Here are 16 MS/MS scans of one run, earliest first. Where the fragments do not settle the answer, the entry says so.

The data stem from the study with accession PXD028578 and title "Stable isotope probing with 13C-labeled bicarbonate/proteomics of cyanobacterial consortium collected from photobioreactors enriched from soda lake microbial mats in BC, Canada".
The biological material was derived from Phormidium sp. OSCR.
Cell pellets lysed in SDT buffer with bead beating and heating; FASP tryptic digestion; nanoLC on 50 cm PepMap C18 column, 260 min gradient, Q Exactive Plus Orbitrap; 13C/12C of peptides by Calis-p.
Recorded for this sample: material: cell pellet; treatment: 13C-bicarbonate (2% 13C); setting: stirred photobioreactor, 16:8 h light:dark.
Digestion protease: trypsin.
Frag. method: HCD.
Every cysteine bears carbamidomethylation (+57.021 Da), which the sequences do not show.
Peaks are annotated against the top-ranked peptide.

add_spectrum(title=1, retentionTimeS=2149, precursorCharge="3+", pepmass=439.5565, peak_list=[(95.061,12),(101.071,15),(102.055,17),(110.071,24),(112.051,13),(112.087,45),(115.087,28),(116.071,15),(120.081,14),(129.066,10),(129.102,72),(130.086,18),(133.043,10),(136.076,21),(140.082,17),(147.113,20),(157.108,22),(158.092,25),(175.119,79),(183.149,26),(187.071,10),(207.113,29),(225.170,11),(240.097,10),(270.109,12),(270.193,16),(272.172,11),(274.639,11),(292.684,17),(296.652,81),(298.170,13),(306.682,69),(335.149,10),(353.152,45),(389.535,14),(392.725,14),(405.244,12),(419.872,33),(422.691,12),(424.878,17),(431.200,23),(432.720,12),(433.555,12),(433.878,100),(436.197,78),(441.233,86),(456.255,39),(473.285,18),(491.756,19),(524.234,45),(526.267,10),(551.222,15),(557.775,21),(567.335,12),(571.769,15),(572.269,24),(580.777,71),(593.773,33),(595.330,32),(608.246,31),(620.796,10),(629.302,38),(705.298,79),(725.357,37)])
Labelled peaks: nothing assigned
Proposed sequence: not identified

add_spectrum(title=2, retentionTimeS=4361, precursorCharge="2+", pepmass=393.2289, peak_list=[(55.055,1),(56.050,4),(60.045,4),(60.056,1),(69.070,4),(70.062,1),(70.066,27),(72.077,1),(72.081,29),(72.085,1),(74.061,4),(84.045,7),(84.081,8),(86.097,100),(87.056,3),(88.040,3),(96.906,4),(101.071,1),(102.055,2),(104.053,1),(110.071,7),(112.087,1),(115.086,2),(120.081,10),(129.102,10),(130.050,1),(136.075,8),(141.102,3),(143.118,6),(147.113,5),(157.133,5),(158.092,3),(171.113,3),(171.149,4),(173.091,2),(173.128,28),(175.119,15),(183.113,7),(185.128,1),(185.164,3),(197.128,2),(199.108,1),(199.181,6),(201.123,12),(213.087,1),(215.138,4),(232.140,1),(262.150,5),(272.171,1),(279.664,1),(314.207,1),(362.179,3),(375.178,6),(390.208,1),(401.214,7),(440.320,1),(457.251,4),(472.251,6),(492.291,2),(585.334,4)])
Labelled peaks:
- 86.10: Imm-L/I
- 173.13: a2
- 70.07: Imm-P
- 175.12: y1
- 201.12: b2
- 84.05: Imm-E-H2O
- 401.21: y3
- 183.11: b2-H2O
- 472.25: y4
- 157.13: internal LA-CO
- 585.33: y5
- 60.05: a1
- 158.09: y1-NH3
- 102.06: Imm-E
- 112.09: Imm-R-NH3
- 185.13: internal LA
- 314.21: b3
Proposed sequence: SLLAPER, 40%

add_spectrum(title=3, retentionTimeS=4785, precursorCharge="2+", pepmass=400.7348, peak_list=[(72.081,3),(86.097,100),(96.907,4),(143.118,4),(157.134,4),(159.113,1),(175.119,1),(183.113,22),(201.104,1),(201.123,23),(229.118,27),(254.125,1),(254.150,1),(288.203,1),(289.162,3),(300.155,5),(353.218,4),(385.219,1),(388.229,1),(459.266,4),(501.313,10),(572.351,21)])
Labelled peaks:
- 86.10: Imm-L/I
- 229.12: b2
- 201.12: a2
- 572.35: y5
- 501.31: y4
- 300.16: b3
- 72.08: Imm-V
- 289.16: y2
- 175.12: y1
- 388.23: y3
Proposed sequence: DLAIVNR, 80%

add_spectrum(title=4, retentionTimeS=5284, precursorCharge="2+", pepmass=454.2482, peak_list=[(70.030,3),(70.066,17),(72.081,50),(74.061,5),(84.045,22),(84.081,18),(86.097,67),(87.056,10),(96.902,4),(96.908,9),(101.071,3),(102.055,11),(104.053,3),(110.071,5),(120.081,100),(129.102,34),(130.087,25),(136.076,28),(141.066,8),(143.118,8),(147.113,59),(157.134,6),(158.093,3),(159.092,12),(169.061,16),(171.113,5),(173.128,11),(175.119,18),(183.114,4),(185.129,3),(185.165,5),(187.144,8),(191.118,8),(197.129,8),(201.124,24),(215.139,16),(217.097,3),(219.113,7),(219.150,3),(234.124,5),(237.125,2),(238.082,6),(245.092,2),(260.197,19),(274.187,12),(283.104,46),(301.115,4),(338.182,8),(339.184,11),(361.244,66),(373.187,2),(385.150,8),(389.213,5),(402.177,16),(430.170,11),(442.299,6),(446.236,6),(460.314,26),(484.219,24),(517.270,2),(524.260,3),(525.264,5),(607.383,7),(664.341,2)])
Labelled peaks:
- 120.08: Imm-F
- 86.10: Imm-L/I
- 361.24: y3
- 147.11: y1
- 72.08: Imm-V
- 283.10: b3-H2O
- 129.10: y1-H2O
- 460.31: y4
- 130.09: y1-NH3
- 201.12: internal VT
- 84.05: Imm-E-H2O
- 260.20: y2
- 84.08: Imm-K-NH3
- 169.06: b2-H2O
- 215.14: internal TL
- 430.17: b4-H2O
- 102.06: a1
- 173.13: internal VT-CO
- 87.06: Imm-N
- 187.14: internal TL-CO
- 197.13: internal TL-H2O
- 607.38: y5
- 442.30: y4-H2O
- 74.06: Imm-T
- 301.12: b3
- 183.11: internal VT-H2O
Proposed sequence: EGNFVTLK, 90%
Modified residues: none
Calculated mass: 906.4811 Da
Intensity explained: 71%

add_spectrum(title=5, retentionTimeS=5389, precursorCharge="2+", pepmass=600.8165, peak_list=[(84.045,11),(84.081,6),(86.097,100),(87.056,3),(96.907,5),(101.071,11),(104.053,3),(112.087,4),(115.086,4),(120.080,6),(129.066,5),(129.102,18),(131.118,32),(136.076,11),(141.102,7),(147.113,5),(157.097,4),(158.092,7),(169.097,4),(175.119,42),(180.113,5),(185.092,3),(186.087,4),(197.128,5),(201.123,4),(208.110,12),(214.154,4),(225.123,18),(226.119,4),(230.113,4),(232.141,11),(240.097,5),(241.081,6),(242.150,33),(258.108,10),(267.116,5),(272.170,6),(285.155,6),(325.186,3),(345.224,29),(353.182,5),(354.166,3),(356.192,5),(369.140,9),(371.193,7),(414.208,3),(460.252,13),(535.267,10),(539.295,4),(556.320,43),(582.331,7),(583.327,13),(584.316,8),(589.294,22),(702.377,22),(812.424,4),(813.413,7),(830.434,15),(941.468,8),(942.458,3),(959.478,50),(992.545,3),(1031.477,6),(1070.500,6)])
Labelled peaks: nothing assigned
Proposed sequence: no confident match

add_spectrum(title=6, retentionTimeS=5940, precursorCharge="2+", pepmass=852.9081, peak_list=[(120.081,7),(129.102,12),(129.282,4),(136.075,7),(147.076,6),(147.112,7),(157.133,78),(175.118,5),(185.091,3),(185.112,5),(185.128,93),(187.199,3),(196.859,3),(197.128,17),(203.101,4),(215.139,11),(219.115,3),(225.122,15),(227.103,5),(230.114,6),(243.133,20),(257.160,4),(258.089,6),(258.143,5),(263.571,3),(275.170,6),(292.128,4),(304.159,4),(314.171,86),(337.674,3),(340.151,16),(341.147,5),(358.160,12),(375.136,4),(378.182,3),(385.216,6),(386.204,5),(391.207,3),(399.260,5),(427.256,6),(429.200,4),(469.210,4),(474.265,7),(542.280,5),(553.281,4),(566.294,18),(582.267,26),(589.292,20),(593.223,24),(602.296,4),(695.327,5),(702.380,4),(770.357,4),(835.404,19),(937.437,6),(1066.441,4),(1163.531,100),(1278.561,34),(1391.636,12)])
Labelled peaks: nothing assigned
Proposed sequence: unidentified

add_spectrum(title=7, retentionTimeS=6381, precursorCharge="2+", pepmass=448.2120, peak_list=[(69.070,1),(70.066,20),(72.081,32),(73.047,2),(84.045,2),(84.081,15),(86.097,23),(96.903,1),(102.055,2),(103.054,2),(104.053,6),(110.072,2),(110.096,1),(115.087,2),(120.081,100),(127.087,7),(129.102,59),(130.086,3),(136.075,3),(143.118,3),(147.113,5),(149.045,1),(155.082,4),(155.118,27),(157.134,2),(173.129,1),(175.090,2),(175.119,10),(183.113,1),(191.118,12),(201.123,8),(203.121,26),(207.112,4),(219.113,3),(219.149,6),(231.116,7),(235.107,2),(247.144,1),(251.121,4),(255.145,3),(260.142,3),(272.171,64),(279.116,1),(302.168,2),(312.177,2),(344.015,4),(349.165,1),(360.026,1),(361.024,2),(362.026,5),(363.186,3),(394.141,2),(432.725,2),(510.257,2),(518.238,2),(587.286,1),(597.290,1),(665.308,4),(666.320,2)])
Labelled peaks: nothing assigned
Proposed sequence: unassigned

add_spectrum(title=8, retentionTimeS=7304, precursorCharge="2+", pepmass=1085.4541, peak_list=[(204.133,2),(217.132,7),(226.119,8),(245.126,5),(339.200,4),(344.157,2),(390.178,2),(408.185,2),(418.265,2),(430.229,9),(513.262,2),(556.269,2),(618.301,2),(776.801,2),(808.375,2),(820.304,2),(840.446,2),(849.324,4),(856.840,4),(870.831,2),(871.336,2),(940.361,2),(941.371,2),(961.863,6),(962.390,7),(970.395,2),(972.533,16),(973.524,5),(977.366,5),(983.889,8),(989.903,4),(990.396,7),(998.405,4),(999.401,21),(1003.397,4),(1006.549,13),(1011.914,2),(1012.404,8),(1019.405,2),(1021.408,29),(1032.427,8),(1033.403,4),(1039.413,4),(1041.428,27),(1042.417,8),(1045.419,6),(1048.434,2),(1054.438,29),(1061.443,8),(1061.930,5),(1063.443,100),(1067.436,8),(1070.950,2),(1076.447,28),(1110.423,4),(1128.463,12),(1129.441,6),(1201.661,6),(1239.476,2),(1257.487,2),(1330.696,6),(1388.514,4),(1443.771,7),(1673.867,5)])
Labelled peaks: nothing assigned
Proposed sequence: unknown

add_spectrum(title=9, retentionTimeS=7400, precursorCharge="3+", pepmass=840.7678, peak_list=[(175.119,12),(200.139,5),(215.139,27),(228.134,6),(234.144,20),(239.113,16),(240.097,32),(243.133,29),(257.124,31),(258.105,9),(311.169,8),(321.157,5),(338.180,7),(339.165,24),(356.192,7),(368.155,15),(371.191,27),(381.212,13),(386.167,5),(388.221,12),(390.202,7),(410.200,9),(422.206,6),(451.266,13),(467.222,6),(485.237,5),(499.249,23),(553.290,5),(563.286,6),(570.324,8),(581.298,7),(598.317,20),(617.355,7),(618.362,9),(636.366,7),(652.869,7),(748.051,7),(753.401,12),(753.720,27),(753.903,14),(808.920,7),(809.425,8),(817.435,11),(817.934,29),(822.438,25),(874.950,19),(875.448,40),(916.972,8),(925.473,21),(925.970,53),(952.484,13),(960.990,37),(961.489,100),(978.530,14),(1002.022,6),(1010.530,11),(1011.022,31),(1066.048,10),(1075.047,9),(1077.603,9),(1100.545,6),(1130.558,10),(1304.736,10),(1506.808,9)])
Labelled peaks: nothing assigned
Proposed sequence: unidentified

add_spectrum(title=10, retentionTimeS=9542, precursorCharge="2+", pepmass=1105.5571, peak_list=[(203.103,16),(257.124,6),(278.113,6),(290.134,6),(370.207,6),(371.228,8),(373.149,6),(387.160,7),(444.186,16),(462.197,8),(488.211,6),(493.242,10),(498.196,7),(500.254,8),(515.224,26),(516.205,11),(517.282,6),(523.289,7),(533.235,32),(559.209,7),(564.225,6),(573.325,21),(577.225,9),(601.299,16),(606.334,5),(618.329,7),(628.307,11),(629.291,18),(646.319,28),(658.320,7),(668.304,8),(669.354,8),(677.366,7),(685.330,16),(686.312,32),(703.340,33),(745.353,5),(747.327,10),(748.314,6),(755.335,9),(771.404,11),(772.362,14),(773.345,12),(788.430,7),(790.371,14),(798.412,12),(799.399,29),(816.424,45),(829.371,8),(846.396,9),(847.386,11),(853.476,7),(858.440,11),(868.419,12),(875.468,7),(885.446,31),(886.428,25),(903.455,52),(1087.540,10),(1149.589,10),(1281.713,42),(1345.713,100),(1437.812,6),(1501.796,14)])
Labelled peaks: nothing assigned
Proposed sequence: unidentified

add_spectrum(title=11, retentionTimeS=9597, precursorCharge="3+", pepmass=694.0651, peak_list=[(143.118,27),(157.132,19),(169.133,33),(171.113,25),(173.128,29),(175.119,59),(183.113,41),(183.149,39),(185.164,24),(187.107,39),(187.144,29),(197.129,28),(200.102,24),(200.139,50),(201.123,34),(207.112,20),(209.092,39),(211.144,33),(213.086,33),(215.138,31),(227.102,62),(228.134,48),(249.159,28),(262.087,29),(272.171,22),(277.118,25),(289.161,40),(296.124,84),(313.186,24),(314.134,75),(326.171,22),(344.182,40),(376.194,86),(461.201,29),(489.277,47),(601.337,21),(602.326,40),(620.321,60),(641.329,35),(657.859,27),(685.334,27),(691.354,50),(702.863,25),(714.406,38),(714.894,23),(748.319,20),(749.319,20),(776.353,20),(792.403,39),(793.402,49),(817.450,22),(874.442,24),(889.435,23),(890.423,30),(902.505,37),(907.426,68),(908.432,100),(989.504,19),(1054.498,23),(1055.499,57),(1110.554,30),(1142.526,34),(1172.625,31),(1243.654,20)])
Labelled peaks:
- 175.12: y1
- 200.14: a2
- 228.13: b2
- 1172.63: y11
- 657.86: y13++
- 272.17: y2
- 1243.65: y12
Proposed sequence: QVIAQLLAAGATEDKISVPR, 85%
Modified residues: none
Calculated mass: 2079.1688 Da
Intensity explained: 11%

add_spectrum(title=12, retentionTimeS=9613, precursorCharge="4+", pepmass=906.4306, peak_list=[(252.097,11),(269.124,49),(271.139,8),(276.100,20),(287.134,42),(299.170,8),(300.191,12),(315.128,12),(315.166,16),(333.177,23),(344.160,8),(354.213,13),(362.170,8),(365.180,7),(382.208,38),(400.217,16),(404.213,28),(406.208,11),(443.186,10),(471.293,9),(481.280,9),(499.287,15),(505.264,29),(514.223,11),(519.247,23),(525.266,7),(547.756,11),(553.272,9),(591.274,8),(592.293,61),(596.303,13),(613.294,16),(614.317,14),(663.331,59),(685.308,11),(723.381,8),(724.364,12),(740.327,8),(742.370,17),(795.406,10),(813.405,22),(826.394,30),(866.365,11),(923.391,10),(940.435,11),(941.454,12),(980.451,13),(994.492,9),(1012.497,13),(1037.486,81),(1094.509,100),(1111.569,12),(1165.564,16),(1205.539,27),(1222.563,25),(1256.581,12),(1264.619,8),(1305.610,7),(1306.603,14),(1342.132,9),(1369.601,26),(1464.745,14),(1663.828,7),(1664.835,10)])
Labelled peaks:
- 1094.51: y11
- 1037.49: y10
- 592.29: y6
- 663.33: y7
- 269.12: internal GPN
- 826.39: y8
- 505.26: y5
- 404.21: y4
- 1205.54: y12-NH3
- 1222.56: y12
- 519.25: y10++
- 333.18: y3
- 315.17: y3-H2O
- 1012.50: b19-NH3++
- 315.13: internal DGAA
- 1256.58: b23-NH3++
- 300.19: internal SLV
- 406.21: internal YNK
- 547.76: y11++
- 940.44: y9
- 1342.13: b25++
- 553.27: internal YNKF
- 344.16: internal PYT-H2O
- 271.14: internal AAQ
- 591.27: internal PYTTQ
- 299.17: internal QAV
- 362.17: internal PYT
Proposed sequence: SQSLVDGAAQAVYNKFPYTTQMQGPNYASTAEGK, 90%
Modified residues: none
Calculated mass: 3621.7046 Da
Intensity explained: 58%

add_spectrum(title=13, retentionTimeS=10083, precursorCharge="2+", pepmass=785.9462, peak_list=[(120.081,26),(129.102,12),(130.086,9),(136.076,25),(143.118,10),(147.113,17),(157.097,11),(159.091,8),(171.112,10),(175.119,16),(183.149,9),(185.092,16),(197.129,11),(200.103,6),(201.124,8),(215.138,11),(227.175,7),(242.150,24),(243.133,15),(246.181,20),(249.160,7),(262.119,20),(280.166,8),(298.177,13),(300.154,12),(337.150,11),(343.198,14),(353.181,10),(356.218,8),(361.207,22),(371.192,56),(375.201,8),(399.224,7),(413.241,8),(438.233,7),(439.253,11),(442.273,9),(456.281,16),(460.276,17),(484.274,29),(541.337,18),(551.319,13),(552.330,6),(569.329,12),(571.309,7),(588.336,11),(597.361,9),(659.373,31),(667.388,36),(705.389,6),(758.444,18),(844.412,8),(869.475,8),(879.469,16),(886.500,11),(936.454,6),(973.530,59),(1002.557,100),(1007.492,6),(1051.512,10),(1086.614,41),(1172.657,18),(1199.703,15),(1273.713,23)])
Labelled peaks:
- 1002.56: y10
- 1273.71: y13
- 541.34: a6
- 1172.66: y12
- 185.09: b2
- 175.12: y1
- 551.32: b6-H2O
- 298.18: b3
- 569.33: b6
- 157.10: a2
- 597.36: internal PSILVS
- 280.17: b3-H2O
- 399.22: b4
- 438.23: b5-H2O
- 705.39: y7
Proposed sequence: SPITGLPSILVSSSGR, 90%
Modified residues: none
Calculated mass: 1569.8726 Da
Intensity explained: 26%

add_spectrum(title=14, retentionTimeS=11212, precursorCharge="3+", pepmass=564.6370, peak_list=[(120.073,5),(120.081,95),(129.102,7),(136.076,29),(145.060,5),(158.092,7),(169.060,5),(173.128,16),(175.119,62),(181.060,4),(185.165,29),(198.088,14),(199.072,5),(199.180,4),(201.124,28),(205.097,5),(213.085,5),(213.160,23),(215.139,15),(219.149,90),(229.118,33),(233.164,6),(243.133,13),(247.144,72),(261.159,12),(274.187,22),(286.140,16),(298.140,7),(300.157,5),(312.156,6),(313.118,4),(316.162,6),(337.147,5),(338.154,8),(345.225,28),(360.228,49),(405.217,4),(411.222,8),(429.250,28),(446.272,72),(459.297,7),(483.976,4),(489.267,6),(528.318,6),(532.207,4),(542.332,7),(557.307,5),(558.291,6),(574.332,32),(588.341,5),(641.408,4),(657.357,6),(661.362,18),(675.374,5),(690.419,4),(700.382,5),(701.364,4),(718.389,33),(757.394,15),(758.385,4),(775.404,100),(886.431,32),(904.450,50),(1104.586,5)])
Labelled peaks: nothing assigned
Proposed sequence: unassigned

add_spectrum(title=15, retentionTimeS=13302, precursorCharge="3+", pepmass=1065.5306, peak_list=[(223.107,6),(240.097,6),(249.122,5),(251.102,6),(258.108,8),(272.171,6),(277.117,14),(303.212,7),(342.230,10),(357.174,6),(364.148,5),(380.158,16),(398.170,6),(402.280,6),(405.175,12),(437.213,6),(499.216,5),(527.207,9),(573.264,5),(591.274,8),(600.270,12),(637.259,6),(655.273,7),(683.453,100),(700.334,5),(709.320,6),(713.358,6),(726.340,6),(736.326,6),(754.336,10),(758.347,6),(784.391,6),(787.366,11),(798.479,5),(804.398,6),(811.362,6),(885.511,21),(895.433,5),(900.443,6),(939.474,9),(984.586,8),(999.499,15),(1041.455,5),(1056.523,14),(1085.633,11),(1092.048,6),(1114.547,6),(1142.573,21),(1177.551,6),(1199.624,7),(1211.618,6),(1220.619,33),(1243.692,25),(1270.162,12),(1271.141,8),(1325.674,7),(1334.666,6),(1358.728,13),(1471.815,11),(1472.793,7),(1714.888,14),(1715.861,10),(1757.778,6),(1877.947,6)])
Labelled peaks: nothing assigned
Proposed sequence: unidentified

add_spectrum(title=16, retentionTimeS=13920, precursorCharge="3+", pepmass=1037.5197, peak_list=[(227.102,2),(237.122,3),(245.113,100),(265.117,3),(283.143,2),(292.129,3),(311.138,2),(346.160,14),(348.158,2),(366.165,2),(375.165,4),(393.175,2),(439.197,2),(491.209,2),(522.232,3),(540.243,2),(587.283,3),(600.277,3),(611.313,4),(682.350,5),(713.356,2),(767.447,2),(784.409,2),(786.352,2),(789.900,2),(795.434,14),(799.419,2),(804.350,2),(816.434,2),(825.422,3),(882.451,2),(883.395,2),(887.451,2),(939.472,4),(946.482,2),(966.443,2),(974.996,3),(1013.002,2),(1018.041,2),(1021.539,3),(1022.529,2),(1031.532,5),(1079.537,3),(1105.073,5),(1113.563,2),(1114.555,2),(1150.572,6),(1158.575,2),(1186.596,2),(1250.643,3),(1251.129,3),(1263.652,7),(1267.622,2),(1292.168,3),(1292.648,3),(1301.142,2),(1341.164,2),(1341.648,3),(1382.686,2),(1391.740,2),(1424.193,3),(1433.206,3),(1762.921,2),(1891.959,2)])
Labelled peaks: nothing assigned
Proposed sequence: no peptide assigned